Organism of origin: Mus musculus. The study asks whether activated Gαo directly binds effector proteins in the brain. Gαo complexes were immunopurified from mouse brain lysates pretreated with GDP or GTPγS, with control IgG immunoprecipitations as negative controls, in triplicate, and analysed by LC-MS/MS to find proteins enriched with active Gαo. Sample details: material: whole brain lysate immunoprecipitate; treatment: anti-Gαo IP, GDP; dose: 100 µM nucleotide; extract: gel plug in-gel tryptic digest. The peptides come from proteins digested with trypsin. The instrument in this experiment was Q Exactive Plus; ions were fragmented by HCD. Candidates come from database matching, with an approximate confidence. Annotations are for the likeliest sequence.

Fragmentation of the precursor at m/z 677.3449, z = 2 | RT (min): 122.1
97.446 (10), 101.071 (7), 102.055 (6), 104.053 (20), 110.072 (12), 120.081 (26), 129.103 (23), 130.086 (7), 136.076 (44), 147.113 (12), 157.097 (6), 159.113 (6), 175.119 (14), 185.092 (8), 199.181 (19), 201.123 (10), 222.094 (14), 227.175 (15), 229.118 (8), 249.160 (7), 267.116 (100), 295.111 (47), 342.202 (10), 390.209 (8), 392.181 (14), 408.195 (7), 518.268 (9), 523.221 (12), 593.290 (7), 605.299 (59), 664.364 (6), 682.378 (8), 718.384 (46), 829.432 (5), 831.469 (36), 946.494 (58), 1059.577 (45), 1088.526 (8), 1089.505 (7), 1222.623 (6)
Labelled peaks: y1 (175.119), y3 (390.209), y4 (518.268), y5 (605.299), y6 (718.384), y7 (831.469), y8 (946.494), y9 (1059.577), b2 (295.111), b3 (408.195), b4 (523.221), a2 (267.116), int. LL-CO (199.181), int. LS (201.123), int. LL (227.175), int. LD (229.118), int. LDL (342.202), int. YLD (392.181), Q immonium (101.071), M immonium (104.053), Y immonium (136.076)
Peptide call: MYLDLLSQSQR [0.99]
Molecular formula: C58H96N16O19S
Mass error: -0.4 ppm
Matched intensity: 76%
Protein: Regulator of G-protein signaling 8 (Rgs8, Q8BXT1)
Measured neutral mass: 1352.675 Da